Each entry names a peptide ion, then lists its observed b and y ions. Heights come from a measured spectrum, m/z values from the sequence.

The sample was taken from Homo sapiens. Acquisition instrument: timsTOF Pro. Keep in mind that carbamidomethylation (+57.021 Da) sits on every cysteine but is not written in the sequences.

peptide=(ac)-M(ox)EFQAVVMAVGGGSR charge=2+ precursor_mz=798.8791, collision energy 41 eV
319.096,47 [b(2)]
319.172,16 [y(3)]
376.194,30 [y(4)]
433.215,60 [y(5)]
466.164,32 [b(3)]
532.284,42 [y(6)]
594.223,37 [b(4)]
603.321,53 [y(7)]
665.260,91 [b(5)]
734.361,71 [y(8)]
764.328,50 [b(6)]
833.430,100 [y(9)]
863.397,15 [b(7)]
932.498,56 [y(10)]
994.437,12 [b(8)]
1003.535,33 [y(11)]
1065.474,16 [b(9)]
1131.594,16 [y(12)]
1278.662,14 [y(13)]
1407.705,10 [y(14)]

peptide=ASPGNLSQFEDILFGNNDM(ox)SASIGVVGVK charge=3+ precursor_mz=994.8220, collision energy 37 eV
303.203,56 [y(3)]
402.271,34 [y(4)]
540.278,38 [b(6)]
558.361,21 [y(6)]
627.310,61 [b(7)]
671.445,19 [y(7)]
703.851,55 [y(14)++]
732.362,52 [y(15)++]
755.368,9 [b(8)]
758.477,100 [y(8)]
805.896,48 [y(16)++]
829.514,18 [y(9)]
862.438,17 [y(17)++]
902.437,42 [b(9)]
1031.479,9 [b(10)]
1041.015,67 [y(20)++]
1063.582,20 [y(11)]
1114.549,32 [y(21)++]
1146.506,33 [b(11)]
1178.609,17 [y(12)]
1259.590,21 [b(12)]
1278.636,9 [y(24)++]
1372.674,20 [b(13)]

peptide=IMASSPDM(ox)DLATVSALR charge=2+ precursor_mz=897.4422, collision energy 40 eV
245.132,24 [b(2)]
288.203,10 [y(2)]
316.169,25 [b(3)]
359.240,11 [y(3)]
403.201,26 [b(4)]
446.272,43 [y(4)]
490.233,15 [b(5)]
545.341,11 [y(5)]
646.388,100 [y(6)]
702.313,21 [b(7)]
717.425,19 [y(7)]
830.509,3 [y(8)]
945.536,17 [y(9)]
964.375,7 [b(9)]
1077.459,12 [b(10)]
1092.572,7 [y(10)]
1148.496,30 [b(11)]
1207.599,11 [y(11)]
1304.651,7 [y(12)]
1348.612,22 [b(13)]
1391.683,7 [y(13)]
1478.716,10 [y(14)]
1506.682,14 [b(15)]
1549.753,11 [y(15)]

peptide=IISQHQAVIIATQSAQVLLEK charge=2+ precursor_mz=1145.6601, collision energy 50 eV
502.324,81 [y(4)]
579.325,53 [b(5)]
707.383,72 [b(6)]
778.421,86 [b(7)]
877.489,100 [b(8)]

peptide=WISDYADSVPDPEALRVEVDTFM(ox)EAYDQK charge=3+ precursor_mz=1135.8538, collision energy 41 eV
275.171,28 [y(2)]
300.171,28 [b(2)]
390.198,71 [y(3)]
502.230,25 [b(4)]
665.293,42 [b(5)]
736.330,55 [b(6)]
851.357,59 [b(7)]
1037.457,26 [b(9)]
1079.012,37 [y(18)++]
1129.534,27 [b(20)++]
1134.510,35 [b(10)]
1136.526,100 [y(19)++]
1180.058,37 [b(21)++]
1185.052,47 [y(20)++]
1234.586,37 [y(21)++]
1278.102,34 [y(22)++]
1335.616,59 [y(23)++]
1452.666,21 [y(25)++]
1491.631,17 [y(12)]